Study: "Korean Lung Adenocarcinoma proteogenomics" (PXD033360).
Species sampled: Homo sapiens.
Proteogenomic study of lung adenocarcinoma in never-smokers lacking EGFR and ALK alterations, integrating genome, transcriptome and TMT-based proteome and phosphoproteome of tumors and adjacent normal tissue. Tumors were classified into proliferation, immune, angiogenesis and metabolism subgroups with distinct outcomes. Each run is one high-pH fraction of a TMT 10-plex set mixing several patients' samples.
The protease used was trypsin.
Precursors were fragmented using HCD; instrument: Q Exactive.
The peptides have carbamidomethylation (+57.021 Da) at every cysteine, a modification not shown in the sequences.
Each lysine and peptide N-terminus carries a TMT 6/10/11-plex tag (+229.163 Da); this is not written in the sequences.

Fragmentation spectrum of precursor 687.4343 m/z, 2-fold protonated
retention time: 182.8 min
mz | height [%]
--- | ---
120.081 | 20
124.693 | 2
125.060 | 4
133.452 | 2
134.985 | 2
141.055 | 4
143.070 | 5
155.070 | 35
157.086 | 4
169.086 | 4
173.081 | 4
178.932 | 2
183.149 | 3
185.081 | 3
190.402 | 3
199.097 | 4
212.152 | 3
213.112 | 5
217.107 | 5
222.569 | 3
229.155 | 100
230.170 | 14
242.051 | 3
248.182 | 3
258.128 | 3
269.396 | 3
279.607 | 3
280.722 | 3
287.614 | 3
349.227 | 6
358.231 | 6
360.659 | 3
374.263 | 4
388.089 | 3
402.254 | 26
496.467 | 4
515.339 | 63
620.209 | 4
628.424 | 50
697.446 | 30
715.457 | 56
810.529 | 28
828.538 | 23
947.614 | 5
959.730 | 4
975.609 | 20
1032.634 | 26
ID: TALLSLFGIPL (99%)
Mods: only the fixed ones
Theoretical neutral mass: 1372.8533 Da
Share of listed intensity explained: 76%
Backbone bonds with an ion: 8 of 10
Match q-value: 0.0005
From protein: SUN domain-containing protein 2 (SUN2, Q9UH99)
Taxon: Homo sapiens
Observed mass: 1372.854 Da
Peak identities: immonium F 120.08 | y2 229.16 | cleaved tag 230.17 | a2 374.26 | b2 402.25 | b3 515.34 | b4 628.42 | b5-H2O 697.45 | b5 715.46 | b6-H2O 810.53 | b6 828.54 | a7 947.61 | b7 975.61 | b8 1032.63